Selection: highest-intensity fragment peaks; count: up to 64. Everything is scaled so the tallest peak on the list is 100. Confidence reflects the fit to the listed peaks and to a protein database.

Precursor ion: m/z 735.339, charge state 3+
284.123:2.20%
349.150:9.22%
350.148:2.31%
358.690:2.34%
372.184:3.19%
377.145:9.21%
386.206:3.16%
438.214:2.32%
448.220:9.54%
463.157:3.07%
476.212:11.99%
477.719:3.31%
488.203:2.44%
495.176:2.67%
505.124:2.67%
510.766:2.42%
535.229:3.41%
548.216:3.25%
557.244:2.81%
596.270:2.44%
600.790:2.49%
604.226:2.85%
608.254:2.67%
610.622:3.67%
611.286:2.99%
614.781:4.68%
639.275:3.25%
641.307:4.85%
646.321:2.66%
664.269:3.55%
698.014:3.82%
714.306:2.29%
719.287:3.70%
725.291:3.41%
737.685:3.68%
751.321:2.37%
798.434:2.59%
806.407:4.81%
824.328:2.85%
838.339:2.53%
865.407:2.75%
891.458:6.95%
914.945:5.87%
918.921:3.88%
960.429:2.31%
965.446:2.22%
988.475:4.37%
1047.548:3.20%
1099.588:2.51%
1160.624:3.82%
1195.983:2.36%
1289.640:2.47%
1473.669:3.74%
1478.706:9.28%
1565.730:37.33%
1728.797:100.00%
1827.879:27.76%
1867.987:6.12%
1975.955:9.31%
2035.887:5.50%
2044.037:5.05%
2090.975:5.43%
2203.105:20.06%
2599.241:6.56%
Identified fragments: {"891.458": "y7", "1478.706": "y12", "1565.730": "y13 +S", "1728.797": "y14 +Y", "1827.879": "y15 +V", "377.145": "b4", "476.212": "b5 +V", "639.275": "b6 +Y", "349.150": "a4", "448.220": "a5", "372.184": "internal-KQD"}
Suggested sequence: GGDFVYSDEELTEMKQDIK
Est. probability: 0.90
Not ruled out: n/a
Formula: C95H146N22O36S | Calculated monoisotopic mass: 2202.9991 Da | Protein: PF03932 family protein CutC (cutC, A0A1M7DJU1) | Protein positions: 64-82 | Precursor neutral mass: 2202.995 Da | Residues whose order the peaks leave open: G1-F4, D8-T12, E13-K19

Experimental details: The biological source of the sample is Flavobacterium johnsoniae. Proteins were subjected to digestion with trypsin. Which instrument? timsTOF Pro.